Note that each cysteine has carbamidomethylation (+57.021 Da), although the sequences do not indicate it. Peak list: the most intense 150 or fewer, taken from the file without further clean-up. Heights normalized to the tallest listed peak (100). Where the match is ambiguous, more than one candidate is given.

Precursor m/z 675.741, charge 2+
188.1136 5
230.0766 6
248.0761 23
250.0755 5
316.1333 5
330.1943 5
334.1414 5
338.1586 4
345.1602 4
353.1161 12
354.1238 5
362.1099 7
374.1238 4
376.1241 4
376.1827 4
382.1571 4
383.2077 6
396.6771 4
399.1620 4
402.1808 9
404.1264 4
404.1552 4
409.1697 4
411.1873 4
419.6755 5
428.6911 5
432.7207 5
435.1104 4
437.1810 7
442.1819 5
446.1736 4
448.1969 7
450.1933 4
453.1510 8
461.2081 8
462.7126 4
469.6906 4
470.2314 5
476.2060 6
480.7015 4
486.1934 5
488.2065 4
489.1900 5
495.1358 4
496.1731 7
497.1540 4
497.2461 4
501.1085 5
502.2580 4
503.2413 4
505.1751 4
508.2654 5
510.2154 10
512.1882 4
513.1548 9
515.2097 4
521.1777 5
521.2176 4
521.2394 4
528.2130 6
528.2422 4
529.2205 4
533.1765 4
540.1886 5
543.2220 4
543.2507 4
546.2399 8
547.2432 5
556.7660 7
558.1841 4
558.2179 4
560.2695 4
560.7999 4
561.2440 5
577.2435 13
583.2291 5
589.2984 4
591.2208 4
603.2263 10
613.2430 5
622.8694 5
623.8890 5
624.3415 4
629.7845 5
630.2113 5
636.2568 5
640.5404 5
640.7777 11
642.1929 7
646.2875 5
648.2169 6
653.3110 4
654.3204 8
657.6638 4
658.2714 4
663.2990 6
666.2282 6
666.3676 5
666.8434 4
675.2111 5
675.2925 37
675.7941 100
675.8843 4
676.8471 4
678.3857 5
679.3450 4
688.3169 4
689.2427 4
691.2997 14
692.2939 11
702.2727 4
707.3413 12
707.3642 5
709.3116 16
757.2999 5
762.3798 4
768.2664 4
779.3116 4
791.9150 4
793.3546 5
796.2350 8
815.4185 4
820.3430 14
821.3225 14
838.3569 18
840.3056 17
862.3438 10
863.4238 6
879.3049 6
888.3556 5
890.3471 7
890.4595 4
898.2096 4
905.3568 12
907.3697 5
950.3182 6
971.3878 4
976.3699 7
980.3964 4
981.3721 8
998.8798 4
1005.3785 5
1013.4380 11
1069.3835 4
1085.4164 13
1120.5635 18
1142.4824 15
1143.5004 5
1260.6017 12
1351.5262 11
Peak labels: [(353.1161, "y3"), (513.1548, "y4"), (642.1929, "y5"), (402.1808, "b3"), (546.2399, "b5"), (709.3116, "b6"), (838.3569, "b7"), (1085.4164, "b9"), (248.0761, "y2-H2O"), (495.1358, "y4-H2O"), (442.1819, "b4-NH3"), (691.2997, "b6-H2O"), (820.3430, "b7-H2O"), (821.3225, "b7-NH3"), (547.2432, "b5 iso1")]
Peptide matches:
- NTWGSYECSCS	80%
Precursor neutral mass: 1349.467 Da

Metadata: Source organism: Arabidopsis thaliana. The sample: material: seedlings; time: 10 days; extract: anti-GFP immunoprecipitation. Digested with trypsin. Spectra were recorded on timsTOF Pro using CID fragmentation.